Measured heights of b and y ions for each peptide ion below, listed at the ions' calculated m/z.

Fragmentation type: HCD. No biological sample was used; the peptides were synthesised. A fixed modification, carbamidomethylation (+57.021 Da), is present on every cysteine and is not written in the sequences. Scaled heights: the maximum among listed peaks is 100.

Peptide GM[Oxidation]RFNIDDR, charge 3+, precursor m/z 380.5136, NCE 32
pico m/z 175.119, int. 48 y1
pico m/z 181.086, int. 6 b3^2+
pico m/z 205.064, int. 2 b2
pico m/z 290.146, int. 100 y2
pico m/z 361.165, int. 13 b3
pico m/z 405.173, int. 82 y3
pico m/z 468.238, int. 8 y7^2+
pico m/z 508.234, int. 15 b4
pico m/z 518.257, int. 17 y4
pico m/z 622.277, int. 20 b5
pico m/z 632.300, int. 4 y5
pico m/z 779.368, int. 2 y6

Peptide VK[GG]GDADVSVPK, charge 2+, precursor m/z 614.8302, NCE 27
pico m/z 147.113, int. 3 y1
pico m/z 244.166, int. 97 y2
pico m/z 342.214, int. 20 b2
pico m/z 343.234, int. 4 y3
pico m/z 399.235, int. 2 b3
pico m/z 430.266, int. 6 y4
pico m/z 443.717, int. 1 b8^2+
pico m/z 514.262, int. 3 b4
pico m/z 529.334, int. 10 y5
pico m/z 565.296, int. 55 y10^2+
pico m/z 585.299, int. 2 b5
pico m/z 700.326, int. 10 b6
pico m/z 715.398, int. 7 y7
pico m/z 799.394, int. 7 b7
pico m/z 830.425, int. 5 y8
pico m/z 886.427, int. 13 b8
pico m/z 887.447, int. 100 y9
pico m/z 985.495, int. 33 b9
pico m/z 1129.585, int. 3 y10

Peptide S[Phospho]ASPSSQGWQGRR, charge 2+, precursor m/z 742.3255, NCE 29
pico m/z 175.119, int. 8 y1
pico m/z 388.242, int. 3 y3
pico m/z 444.233, int. 4 y7^2+
pico m/z 487.749, int. 5 y8^2+
pico m/z 516.300, int. 2 y4
pico m/z 531.265, int. 3 y9^2+
pico m/z 579.792, int. 69 y10^2+
pico m/z 623.308, int. 45 y11^2+
pico m/z 658.826, int. 100 y12^2+
pico m/z 759.401, int. 3 y6
pico m/z 887.459, int. 1 y7
pico m/z 1158.576, int. 1 y10
pico m/z 1309.532, int. 2 b12

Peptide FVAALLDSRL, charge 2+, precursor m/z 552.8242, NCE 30
pico m/z 132.102, int. 2 y1
pico m/z 247.144, int. 40 b2
pico m/z 288.203, int. 1 y2
pico m/z 318.181, int. 24 b3
pico m/z 358.719, int. 2 y6^2+
pico m/z 375.235, int. 30 y3
pico m/z 389.218, int. 10 b4
pico m/z 490.262, int. 19 y4
pico m/z 502.302, int. 3 b5
pico m/z 603.346, int. 33 y5
pico m/z 716.430, int. 28 y6
pico m/z 787.467, int. 29 y7
pico m/z 858.504, int. 100 y8
pico m/z 957.573, int. 4 y9

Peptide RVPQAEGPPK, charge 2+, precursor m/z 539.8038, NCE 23
pico m/z 244.166, int. 12 y2
pico m/z 256.177, int. 21 b2
pico m/z 341.218, int. 20 y3
pico m/z 369.698, int. 14 b7^2+
pico m/z 398.240, int. 95 y4
pico m/z 418.225, int. 15 b8^2+
pico m/z 466.751, int. 8 b9^2+
pico m/z 481.288, int. 6 b4
pico m/z 552.325, int. 12 b5
pico m/z 681.368, int. 100 b6
pico m/z 738.389, int. 57 b7
pico m/z 823.431, int. 18 y8
pico m/z 835.442, int. 13 b8
pico m/z 922.499, int. 9 y9

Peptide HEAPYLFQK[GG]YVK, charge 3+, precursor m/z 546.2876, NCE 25
pico m/z 147.113, int. 25 y1
pico m/z 246.181, int. 8 y2
pico m/z 267.109, int. 7 b2
pico m/z 299.635, int. 2 b5^2+
pico m/z 338.146, int. 16 b3
pico m/z 356.177, int. 6 b6^2+
pico m/z 390.224, int. 5 y5^2+
pico m/z 409.245, int. 14 y3
pico m/z 429.711, int. 4 b7^2+
pico m/z 435.199, int. 10 b4
pico m/z 463.758, int. 36 y6^2+
pico m/z 520.300, int. 5 y7^2+
pico m/z 598.262, int. 100 b5
pico m/z 614.809, int. 5 b9^2+
pico m/z 650.358, int. 2 y9^2+
pico m/z 651.382, int. 42 y4
pico m/z 685.877, int. 3 y10^2+
pico m/z 696.341, int. 5 b10^2+
pico m/z 711.346, int. 92 b6
pico m/z 745.875, int. 4 b11^2+
pico m/z 779.441, int. 49 y5
pico m/z 858.414, int. 16 b7
pico m/z 926.509, int. 54 y6
pico m/z 986.473, int. 7 b8
pico m/z 1039.594, int. 5 y7